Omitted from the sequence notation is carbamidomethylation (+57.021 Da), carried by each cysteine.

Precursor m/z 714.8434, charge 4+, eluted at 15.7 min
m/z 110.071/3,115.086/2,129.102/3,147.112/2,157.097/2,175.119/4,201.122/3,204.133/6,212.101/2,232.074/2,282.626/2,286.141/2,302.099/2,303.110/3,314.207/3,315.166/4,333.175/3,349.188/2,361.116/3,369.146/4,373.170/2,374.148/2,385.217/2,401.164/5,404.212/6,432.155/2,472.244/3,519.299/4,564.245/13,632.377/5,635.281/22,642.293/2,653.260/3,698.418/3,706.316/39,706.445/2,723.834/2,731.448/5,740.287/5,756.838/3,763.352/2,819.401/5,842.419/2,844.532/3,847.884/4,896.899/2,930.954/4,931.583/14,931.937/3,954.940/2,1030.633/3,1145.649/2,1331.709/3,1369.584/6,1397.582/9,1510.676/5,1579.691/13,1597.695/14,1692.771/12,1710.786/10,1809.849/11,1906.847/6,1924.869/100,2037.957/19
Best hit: DGVEDHSPLM(ox)YHISLVDLLAACAEGK
Estimated confidence: very high
Modifications: oxidation on M10
Elemental formula: C123H194N32O42S2
Theoretical neutral mass: 2855.3470 Da
Mass error: -0.9 ppm
Intensity explained: 79%
Cleavages seen: 17 of 25
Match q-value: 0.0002
Observed mass: 2855.344 Da
Stretches of unproven order: D1-E4, D5-H6, P8-H12
Peak labels: 110.071: immonium H | 129.102: y1-18 | 147.112: y1 | 157.097: int. GV | 201.122: int. IS | 204.133: y2 | 232.074: int. AC | 282.626: y5^2+ | 286.141: int. GVE | 303.110: int. AAC | 314.207: int. ISL | 315.166: y3-18 | 333.175: y3 | 361.116: int. CAE | 373.170: a4 | 374.148: int. AACA | 401.164: b4 | 404.212: y4 | 432.155: int. ACAE | 564.245: y5 | 635.281: y6 | 642.293: b17^3+ | 653.260: b6 | 706.316: y7 | 740.287: b7 | 819.401: y8 | 1369.584: a12 | 1397.582: b12 | 1510.676: b13 | 1579.691: b14-18 | 1597.695: b14 | 1692.771: b15-18 | 1710.786: b15 | 1809.849: b16 | 1906.847: b17-18 | 1924.869: b17 | 2037.957: b18

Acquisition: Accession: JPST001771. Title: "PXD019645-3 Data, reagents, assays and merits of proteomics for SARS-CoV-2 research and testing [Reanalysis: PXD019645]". Sample details: material: cells. Protease for the digest: trypsin. Mass spectrometer: Orbitrap Fusion Lumos.